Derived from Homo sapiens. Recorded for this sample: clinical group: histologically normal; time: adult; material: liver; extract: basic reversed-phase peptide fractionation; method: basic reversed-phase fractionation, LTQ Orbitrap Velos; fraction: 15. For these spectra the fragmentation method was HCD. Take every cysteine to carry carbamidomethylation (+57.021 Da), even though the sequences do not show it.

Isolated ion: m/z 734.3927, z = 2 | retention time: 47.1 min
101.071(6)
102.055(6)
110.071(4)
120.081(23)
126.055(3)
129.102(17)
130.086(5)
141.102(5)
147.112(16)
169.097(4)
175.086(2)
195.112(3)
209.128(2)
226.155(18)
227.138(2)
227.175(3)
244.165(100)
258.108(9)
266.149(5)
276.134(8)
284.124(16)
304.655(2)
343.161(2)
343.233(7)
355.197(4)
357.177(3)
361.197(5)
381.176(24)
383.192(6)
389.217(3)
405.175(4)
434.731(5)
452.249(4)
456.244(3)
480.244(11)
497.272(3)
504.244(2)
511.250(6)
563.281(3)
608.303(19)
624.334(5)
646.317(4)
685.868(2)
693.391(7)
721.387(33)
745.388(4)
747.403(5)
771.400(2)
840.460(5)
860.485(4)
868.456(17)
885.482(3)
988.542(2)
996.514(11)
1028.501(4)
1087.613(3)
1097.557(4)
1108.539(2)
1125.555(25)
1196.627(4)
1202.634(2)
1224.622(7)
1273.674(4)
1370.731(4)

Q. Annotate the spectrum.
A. immonium Q 101.07, immonium E 102.06, immonium F 120.08, y1-H2O 129.10, y1-NH3 130.09, internal PA-CO 141.10, y1 147.11, internal PA 169.10, b2 195.11, y2-H2O 226.16, y2-NH3 227.14, y2 244.17, internal QE 258.11, b3 266.15, internal FQ 276.13, internal PAD 284.12, internal DVQ 343.16, y3 343.23, internal QEV 357.18, b4 381.18, internal PADV 383.19, internal QLF 389.22, internal FQE 405.18, a5 452.25, internal DVQL 456.24, b5 480.24, internal FQEV 504.24, internal PADVQ 511.25, b6 608.30, internal PADVQL 624.33, y12++ 685.87, a7 693.39, b7 721.39, y6 747.40, a8 840.46, y7 860.49, b8 868.46, y8 988.54, b9 996.51, y9 1087.61, a10 1097.56, b10-NH3 1108.54, b10 1125.56, a11 1196.63, y10 1202.63, b11 1224.62, y11 1273.67, y12 1370.73

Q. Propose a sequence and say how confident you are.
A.
1) PPADVQLFQEVPK, 0.99